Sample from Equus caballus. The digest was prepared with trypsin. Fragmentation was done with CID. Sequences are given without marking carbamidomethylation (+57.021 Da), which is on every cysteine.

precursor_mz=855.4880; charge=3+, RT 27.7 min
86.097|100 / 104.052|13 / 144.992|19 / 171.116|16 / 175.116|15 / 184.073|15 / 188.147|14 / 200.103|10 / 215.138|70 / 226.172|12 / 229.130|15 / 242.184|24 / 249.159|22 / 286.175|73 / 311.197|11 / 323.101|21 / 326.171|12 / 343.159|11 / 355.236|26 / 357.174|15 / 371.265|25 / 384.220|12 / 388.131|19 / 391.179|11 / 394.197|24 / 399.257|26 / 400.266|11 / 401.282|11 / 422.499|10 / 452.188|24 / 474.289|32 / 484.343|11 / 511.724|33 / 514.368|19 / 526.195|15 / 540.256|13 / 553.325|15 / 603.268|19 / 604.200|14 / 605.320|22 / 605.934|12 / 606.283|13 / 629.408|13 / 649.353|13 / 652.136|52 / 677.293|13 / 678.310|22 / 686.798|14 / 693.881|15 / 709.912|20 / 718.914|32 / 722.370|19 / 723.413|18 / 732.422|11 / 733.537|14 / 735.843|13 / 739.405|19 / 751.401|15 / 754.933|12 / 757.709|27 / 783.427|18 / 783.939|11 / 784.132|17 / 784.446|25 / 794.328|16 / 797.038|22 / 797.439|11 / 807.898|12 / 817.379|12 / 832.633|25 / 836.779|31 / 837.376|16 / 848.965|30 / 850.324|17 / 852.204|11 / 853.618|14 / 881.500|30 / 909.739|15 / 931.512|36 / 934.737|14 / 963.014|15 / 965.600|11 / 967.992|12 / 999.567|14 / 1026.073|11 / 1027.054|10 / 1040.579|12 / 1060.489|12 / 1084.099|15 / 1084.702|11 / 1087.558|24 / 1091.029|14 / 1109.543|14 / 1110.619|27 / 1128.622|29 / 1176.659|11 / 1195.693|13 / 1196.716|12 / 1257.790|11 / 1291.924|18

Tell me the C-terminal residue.
That is arginine (R).

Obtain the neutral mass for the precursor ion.
2563.442 Da, calculated as (m/z − 1.00728) × 3.

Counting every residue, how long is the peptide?
The peptide is 22 residues long.

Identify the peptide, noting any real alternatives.
1. TLAIIKPDIVDKEEEIQDIILR (prob. 0.99)

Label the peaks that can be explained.
immonium L/I 86.097
b3 286.175
b2 215.138
b9-18^2 474.289
b13^2 718.914
y9 1128.622
y9-18 1110.619
b4 399.257
a4 371.265
b13-18^2 709.912
internal-EEE 388.131
y4 514.368
b14^2 783.427
y1 175.116
y16^2 963.014
internal-IQD 357.174
y8 999.567
b21^2 1195.693
y5 629.408
internal-PDI 326.171
b9 965.600
y3 401.282
y17^2 1027.054

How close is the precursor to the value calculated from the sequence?
From the calculated m/z, 855.4897, an error of -2.0 ppm follows.

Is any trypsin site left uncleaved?
Number missed: 1, directly after K12.